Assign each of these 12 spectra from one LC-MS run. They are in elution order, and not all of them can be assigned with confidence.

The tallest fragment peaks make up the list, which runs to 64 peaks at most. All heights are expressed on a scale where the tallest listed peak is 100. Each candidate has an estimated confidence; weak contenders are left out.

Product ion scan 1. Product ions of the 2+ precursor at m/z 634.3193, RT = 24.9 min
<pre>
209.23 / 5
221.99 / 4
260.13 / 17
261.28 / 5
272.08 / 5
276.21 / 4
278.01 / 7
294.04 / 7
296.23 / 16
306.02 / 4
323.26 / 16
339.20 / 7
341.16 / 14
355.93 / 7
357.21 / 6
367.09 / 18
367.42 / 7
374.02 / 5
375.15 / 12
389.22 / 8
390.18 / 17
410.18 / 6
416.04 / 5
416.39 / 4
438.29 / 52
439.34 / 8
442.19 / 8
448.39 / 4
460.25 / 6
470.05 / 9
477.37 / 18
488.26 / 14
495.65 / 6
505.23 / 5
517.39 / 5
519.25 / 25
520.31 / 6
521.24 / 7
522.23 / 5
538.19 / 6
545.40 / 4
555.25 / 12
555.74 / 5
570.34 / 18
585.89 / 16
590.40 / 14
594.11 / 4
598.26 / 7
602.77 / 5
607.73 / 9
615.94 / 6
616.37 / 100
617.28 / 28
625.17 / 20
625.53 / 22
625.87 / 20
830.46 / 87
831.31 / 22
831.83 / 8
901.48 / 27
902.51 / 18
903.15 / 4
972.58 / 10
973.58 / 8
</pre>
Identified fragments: y4 (416.39), y8 (830.46), y9 +A (901.48), y10 +A (972.58), y11++ +H (555.25), b3 +ASH (296.23), b5 +AA (438.29), b6-H2O (517.39), a4 (339.20), a5 (410.18), b4 or y7++ (367.09), parent-H2O++ (625.53), b5 isotope (439.34), y8 isotope (831.31), y9 isotope (902.51)
Shortlist:
1. ASHAAPTTDALGR, probability 0.99

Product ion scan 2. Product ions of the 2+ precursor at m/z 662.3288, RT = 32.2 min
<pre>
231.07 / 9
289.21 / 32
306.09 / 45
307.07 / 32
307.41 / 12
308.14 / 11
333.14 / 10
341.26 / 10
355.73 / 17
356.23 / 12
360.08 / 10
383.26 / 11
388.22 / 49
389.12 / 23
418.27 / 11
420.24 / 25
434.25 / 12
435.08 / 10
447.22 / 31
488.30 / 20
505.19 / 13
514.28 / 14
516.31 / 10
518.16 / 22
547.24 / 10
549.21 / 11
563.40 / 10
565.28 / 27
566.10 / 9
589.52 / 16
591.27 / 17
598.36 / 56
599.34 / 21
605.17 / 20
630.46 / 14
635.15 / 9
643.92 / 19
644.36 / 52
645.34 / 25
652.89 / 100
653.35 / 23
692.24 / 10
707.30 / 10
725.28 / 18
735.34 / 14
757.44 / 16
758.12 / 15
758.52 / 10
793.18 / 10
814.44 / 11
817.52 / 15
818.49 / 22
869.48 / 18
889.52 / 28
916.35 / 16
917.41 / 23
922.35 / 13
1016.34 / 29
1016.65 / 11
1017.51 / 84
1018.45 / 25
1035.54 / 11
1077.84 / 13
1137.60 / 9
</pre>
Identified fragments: y3 +NAR (360.08), y4 +S (447.22), y5 +A (518.16), y6 +S (605.17), y7 +S (692.24), y8 +T (793.18), y9 +E (922.35), y10 +I (1035.54), y8-H2O++ (388.22), b4-H2O (383.26), parent-H2O++ (652.89)
Shortlist:
1. SVTIETSSASNAR via the M+1 peak, probability 0.99

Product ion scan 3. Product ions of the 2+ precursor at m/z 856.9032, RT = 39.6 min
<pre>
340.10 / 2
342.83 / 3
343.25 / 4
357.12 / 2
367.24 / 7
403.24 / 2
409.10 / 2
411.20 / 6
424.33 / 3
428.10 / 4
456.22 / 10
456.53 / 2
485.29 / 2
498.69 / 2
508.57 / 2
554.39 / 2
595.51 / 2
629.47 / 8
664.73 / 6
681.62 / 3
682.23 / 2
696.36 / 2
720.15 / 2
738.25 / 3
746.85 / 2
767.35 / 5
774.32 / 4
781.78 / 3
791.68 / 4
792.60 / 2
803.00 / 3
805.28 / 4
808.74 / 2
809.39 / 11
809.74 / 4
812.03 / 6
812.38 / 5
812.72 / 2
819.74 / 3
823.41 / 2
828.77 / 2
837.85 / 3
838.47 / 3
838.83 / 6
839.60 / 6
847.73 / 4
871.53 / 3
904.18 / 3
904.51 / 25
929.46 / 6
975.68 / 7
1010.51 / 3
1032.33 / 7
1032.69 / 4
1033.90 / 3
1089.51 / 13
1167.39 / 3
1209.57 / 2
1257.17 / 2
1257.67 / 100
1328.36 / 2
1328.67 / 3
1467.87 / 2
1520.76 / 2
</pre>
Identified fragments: y8 (904.51), y9 +A (975.68), y10 +G (1032.69), y11 +G (1089.51), y13 +PA (1257.67), y13++ (629.47), y14 +A (1328.67), b5 (456.22), b8 +PAG (681.62), b10 +GA (809.39), b14 (1209.57), b16 +EE (1467.87), b4-H2O (367.24), b17-H2O (1520.76)
Shortlist:
1. LAAEAPAGGAP[+15.9949]SEAEEAR, probability 0.65

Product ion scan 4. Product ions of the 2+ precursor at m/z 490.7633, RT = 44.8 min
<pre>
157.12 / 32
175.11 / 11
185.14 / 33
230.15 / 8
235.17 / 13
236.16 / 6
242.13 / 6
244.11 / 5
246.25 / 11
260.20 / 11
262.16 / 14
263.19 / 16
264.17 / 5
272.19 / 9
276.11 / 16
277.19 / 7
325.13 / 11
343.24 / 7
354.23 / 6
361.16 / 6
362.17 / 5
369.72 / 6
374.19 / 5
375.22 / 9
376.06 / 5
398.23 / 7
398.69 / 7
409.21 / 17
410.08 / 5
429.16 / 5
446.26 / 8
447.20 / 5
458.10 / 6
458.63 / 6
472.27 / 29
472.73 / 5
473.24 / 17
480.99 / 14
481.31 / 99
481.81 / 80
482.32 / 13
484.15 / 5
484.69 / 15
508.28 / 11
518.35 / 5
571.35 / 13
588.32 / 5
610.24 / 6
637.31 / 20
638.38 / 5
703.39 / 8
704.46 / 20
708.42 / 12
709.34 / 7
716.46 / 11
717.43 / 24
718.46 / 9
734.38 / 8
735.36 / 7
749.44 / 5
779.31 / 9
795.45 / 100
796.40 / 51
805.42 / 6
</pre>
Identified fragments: y1 +R (175.11), y2 +A (246.25), y3 +Y (409.21), y4 +V (508.28), y5 +E (637.31), y6 +A (708.42), y7 +S (795.45), y7++ (398.23), b2 +AI (185.14), b3 +S (272.19), b4 +A (343.24), b5 +E (472.27), b6 +V (571.35), b7 +Y (734.38), b8 +A (805.42), b4-H2O (325.13), b7-H2O (716.46), a2 (157.12), a3 (244.11), parent-H2O++ (481.31), y3 isotope (410.08), y5 isotope (638.38), y6 isotope (709.34), y7 isotope (796.40)
Shortlist:
1. AISAEVYAR via the M+1 peak, probability 0.99

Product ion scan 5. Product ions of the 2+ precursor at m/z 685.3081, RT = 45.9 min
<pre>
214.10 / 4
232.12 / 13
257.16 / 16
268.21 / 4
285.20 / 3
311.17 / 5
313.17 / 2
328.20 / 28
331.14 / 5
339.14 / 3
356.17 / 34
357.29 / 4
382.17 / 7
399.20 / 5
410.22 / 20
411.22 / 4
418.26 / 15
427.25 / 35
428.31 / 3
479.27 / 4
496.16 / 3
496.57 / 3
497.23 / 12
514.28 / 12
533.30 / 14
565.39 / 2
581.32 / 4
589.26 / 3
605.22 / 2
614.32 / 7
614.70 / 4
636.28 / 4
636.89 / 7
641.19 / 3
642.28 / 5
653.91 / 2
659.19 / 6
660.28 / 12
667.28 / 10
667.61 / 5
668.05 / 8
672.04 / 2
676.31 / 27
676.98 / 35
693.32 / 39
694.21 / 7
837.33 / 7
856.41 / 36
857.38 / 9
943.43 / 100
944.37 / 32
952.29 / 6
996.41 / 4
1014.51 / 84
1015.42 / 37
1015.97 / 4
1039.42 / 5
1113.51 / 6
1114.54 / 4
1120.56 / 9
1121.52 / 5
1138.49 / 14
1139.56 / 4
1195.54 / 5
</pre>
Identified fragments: y2 +GR (232.12), y3 +V (331.14), y4 +S (418.26), y5 +D (533.30), y6 +C[+57.0215] (693.32), y7 +Y (856.41), y8 +S (943.43), y9 +A (1014.51), y10 +V (1113.51), y11++ +N (614.32), b3 +AAN (257.16), b4 +V (356.17), b5 +A (427.25), b6 +S (514.28), b8 +YC[+57.0215] (837.33), b9 +D (952.29), b10 +S (1039.42), b11 +V (1138.49), b12 +G (1195.54), y2-H2O (214.10), y3-H2O (313.17), y9-H2O (996.41), b4-NH3 (339.14), b5-NH3 (410.22), b6-NH3 (497.23), b7-NH3 (660.28), b11-H2O (1120.56), a4 (328.20), a5 (399.20), b4 isotope (357.29), b5-NH3 isotope (411.22), b5 isotope (428.31), y6 isotope (694.21), y7 isotope (857.38), y8 isotope (944.37), y9 isotope (1015.42), y10 isotope (1114.54), b11 isotope (1139.56)
Shortlist:
1. AANVASYC[+57.0215]DSVGR, probability 0.99

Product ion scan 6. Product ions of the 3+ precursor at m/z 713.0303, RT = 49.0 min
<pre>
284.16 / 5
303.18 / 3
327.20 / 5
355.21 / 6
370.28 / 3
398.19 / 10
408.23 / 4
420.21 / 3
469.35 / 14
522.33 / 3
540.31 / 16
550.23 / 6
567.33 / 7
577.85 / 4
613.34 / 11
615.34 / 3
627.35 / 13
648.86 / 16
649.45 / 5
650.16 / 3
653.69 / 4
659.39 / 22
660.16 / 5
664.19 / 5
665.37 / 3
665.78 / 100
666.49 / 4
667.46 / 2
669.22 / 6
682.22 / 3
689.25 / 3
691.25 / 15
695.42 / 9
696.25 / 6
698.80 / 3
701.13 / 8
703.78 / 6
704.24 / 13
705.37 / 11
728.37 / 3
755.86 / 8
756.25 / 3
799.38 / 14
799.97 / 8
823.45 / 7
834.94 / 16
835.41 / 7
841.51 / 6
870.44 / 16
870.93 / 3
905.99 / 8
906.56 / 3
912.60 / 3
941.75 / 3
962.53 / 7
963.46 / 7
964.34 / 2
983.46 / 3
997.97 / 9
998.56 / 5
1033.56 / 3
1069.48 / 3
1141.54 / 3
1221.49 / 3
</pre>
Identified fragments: y12++ (577.85), y13++ +A (613.34), y16++ +TLA (755.86), y17++ +S (799.38), y18++ +A (834.94), y19++ +A (870.44), y20++ +A (905.99), y21++ +A (941.75), y22++ +P[+15.9949] (997.97), y22+++ (665.78), y23++ +A (1033.56), b4 (327.20), b5 +A (398.19), b6 +A (469.35), b7 +A (540.31), b8 +S (627.35), b9 +T (728.37), b11 +LA (912.60), b12 +A (983.46), y5-H2O (567.33), b7-H2O (522.33), b10-H2O (823.45)
Shortlist:
1. AAP[+15.9949]AAAASTLAAPTGGVSAEHATK, probability 0.90

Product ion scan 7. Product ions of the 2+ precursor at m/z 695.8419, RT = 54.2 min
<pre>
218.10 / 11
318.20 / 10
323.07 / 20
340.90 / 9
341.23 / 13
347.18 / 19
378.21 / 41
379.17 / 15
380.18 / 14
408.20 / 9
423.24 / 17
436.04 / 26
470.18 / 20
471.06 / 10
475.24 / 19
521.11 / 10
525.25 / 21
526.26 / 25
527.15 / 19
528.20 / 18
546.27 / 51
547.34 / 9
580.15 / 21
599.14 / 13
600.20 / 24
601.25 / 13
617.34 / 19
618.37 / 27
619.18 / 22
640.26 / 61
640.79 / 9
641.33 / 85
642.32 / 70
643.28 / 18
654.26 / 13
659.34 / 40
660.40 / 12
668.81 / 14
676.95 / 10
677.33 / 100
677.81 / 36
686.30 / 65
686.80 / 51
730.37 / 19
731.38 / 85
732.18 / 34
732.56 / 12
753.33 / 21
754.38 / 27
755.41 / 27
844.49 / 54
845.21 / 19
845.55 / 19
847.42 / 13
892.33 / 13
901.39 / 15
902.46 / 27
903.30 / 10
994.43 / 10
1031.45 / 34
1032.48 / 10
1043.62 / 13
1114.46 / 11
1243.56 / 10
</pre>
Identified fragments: y3 +ATR (347.18), y4 +Q (475.24), y7 +GQA (731.38), y8 +L (844.49), b3 +MAD (318.20), b6 +EVL (659.34), b10 (1043.62), b11 +A (1114.46), b6-H2O (641.33), b5 or y5 (546.27), parent-H2O++ (686.30), b6 isotope (660.40)
Shortlist:
1. MADEVLGQAQATR via the M+1 peak, probability 0.99

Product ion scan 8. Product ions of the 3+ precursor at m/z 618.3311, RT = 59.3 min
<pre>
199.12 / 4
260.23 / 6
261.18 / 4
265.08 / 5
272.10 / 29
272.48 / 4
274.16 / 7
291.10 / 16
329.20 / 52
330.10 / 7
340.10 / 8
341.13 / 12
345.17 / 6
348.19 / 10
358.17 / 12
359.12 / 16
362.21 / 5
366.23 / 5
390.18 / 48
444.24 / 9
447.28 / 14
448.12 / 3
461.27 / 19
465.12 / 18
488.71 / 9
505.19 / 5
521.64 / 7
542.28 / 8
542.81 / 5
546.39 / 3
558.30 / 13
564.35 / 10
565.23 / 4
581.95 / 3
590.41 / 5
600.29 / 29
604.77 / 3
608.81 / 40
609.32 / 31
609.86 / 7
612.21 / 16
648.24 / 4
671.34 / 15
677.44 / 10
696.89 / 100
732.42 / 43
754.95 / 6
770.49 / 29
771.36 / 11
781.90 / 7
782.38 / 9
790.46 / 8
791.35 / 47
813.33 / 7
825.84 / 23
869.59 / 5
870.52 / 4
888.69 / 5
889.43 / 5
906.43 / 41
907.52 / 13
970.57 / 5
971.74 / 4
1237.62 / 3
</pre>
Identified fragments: y2 +VR (274.16), y11++ (604.77), y13++ +PS (696.89), y13+++ (465.12), y14++ +A (732.42), y14+++ (488.71), b2 +[+27.9949]-VY (291.10), b3 +V (390.18), b4 +A (461.27), b5 +P (558.30), b15++ (790.46), b4-NH3 (444.24), a3 (362.21), y15++ or b15-NH3++ (782.38)
Shortlist:
1. [+27.9949]-VYVAPSASKPITHAEVR, probability 0.40

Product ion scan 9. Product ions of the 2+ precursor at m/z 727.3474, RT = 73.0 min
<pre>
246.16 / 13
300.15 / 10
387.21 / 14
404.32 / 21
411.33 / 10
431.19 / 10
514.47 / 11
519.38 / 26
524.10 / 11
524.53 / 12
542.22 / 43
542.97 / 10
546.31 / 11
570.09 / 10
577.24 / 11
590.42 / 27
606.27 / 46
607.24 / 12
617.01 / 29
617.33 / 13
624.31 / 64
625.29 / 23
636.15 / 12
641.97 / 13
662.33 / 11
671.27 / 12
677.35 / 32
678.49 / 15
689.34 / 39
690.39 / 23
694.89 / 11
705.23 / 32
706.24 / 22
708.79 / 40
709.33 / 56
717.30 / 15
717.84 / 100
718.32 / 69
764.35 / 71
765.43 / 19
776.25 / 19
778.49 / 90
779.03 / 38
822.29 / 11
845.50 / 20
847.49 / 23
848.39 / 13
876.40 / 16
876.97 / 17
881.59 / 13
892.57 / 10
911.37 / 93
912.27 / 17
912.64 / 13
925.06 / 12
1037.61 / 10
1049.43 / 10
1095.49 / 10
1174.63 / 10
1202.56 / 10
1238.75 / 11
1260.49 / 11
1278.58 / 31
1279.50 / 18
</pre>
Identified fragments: y2 +AR (246.16), y4 +SA (404.32), y5 +D (519.38), y6 +S (606.27), y7 +A (677.35), y8 +S (764.35), y9 +F (911.37), y11 +AL (1095.49), y13++ +VE (662.33), b5 (542.22), b6 +F (689.34), b7 +S (776.25), b8 +A (847.49), b10 +SD (1049.43), b13 +SAA (1278.58), y3-NH3 (300.15), y4-NH3 (387.21), b6-H2O (671.27), b13-H2O (1260.49), parent-H2O++ (717.84), y6 isotope (607.24), y7 isotope (678.49), b6 isotope (690.39), y8 isotope (765.43), b8 isotope (848.39), y9 isotope (912.27), b13 isotope (1279.50)
Shortlist:
1. EVEALFSASDSAAR via the M+1 peak, probability 0.99

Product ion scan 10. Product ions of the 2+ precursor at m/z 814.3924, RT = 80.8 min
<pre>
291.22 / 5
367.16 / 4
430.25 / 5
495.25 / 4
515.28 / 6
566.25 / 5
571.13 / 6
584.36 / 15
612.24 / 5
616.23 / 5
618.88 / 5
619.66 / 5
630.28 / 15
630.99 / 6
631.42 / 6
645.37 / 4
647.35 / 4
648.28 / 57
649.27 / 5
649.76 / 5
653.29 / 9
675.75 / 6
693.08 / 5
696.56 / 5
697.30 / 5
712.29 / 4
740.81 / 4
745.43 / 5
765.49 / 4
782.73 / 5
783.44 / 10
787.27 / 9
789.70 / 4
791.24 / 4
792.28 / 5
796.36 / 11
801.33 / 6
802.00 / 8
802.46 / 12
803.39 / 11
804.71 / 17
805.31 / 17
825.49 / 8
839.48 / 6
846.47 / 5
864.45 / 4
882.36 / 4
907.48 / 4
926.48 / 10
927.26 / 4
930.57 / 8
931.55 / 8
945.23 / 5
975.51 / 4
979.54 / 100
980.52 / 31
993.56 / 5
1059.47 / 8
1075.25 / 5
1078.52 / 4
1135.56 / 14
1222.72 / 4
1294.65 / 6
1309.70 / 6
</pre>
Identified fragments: y6 (783.44), y7 +V (882.36), y8 +P (979.54), y9 +V (1078.52), y10 +G (1135.56), y11 +S (1222.72), y12 +S (1309.70), b7 (648.28), b8 +P (745.43), b10 +VM (975.51), y7-H2O (864.45), b7-H2O (630.28), parent-H2O++ (804.71), b7 isotope (649.27), y8 isotope (980.52)
Shortlist:
1. VAM[+15.9949]SSGVPVMDNYIK via the M+1 peak, probability 0.99

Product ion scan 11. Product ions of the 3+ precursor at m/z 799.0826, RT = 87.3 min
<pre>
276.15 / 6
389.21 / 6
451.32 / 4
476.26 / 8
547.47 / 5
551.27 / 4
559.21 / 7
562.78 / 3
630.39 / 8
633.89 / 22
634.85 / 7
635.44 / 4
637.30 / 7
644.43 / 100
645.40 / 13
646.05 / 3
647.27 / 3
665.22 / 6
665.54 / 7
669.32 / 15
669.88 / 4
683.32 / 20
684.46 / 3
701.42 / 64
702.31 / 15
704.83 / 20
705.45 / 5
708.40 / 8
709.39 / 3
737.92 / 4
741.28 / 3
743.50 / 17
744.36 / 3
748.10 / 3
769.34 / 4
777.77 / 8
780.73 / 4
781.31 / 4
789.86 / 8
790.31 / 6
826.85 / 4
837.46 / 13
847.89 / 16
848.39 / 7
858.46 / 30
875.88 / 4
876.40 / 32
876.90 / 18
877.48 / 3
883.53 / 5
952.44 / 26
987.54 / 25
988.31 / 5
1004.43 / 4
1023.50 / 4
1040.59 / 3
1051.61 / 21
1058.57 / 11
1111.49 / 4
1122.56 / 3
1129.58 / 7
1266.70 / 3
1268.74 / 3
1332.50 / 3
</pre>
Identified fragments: y2 +TR (276.15), y3 +L (389.21), y4 +S (476.26), y5 +A (547.47), y6 +P (644.43), y7 +V (743.50), y8 +D (858.46), y9 +E (987.54), y10 +A (1058.57), y11 +A (1129.58), y18++ (847.89), b6 (559.21), b7 +A (630.39), b8 +A (701.42), b13++ (562.78), b15 +AA (1266.70), b15++ (633.89), b16++ +A (669.32), b17++ +A (704.83), b20++ +EDV (876.40), y10-H2O (1040.59), b8-H2O (683.32), b24-H2O++ (1051.61), y6 isotope (645.40), b8-H2O isotope (684.46), b8 isotope (702.31), y7 isotope (744.36)
Shortlist:
1. VLSSTAAAPP[+15.9949]AAAAAAAEDVPASLTR, probability 0.50
2. VLSSTAAAP[+15.9949]PAAAAAAAEDVPASLTR, probability 0.15

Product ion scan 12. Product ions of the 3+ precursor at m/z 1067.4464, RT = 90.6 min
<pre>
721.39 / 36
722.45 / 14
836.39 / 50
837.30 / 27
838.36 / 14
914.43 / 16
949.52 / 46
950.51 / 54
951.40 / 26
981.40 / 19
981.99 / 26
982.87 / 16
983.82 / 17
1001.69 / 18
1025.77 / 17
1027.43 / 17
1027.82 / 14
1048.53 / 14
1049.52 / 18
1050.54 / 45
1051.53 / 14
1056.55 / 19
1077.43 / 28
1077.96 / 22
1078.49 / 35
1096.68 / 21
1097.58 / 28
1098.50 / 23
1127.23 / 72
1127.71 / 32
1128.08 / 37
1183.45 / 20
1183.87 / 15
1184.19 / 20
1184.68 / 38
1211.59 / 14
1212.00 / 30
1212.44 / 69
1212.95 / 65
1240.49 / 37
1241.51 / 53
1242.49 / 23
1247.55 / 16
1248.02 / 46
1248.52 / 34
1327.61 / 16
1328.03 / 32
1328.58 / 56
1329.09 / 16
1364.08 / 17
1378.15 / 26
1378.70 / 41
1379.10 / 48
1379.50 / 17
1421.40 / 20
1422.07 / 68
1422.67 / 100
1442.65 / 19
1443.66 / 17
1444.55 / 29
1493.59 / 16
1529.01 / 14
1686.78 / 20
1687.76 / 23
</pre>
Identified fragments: y6 (721.39), y8 +LD (949.52), y9 +F (1096.68), y13 (1442.65), y20++ (1077.43), y23++ +GIV (1212.00), y24++ +A (1247.55), y27++ +STC[+57.0215] (1421.40), b11 (1048.53), b19-H2O++ (914.43), y7 or b9 (836.39), y11 or b25++ (1240.49), y6 isotope (722.45), y13 isotope (1443.66)
Shortlist:
1. AGAC[+57.0215]STC[+57.0215]AGIVTSGTVDQSDGSFLDEDQMAK and a sodium ion in place of a proton (+21.982 Da), position not fixed by the fragments, probability 0.40

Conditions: The sample is from Prymnesium parvum. Sample conditions: strain: 12B1; material: lyophilized cell pellet; extract: tryptic peptides (urea/SDS lysate). The protease here was trypsin. Instrument: Orbitrap Fusion; fragmentation: CID. Low-resolution MS/MS; allow 0.5 m/z on fragment masses.